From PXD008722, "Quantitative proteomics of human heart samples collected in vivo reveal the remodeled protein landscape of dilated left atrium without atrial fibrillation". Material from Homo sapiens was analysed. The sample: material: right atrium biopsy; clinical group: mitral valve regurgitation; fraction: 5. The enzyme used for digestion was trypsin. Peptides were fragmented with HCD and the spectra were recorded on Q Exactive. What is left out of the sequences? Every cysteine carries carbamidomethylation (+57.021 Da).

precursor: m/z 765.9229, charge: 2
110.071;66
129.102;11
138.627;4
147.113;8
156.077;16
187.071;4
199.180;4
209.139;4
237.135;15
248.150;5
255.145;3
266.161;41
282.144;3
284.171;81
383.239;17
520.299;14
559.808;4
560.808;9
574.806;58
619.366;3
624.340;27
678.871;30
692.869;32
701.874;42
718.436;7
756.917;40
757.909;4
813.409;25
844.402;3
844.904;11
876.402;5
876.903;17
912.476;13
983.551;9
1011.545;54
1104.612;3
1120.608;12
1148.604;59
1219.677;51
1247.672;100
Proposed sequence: LLGEREDVVHVHK, 0.99
Error: -0.1 ppm
Intensity explained: 83%
Cleavages seen: 7 of 12
Precursor neutral mass: 1529.831 Da
Annotated peaks:
110.07  H immonium
129.10  y1-18
147.11  y1
187.07  internal GE
199.18  a2
209.14  internal VH-28
237.14  internal VH
266.16  y2-18
284.17  y2
383.24  y3
520.30  y4
559.81  y9^2
574.81  b10^2
619.37  y5
624.34  b11^2
692.87  b12^2
718.44  y6
756.92  precursor-18^2
813.41  b7
912.48  b8
983.55  a9
1011.55  b9
1120.61  a10
1148.60  b10
1219.68  a11
1247.67  b11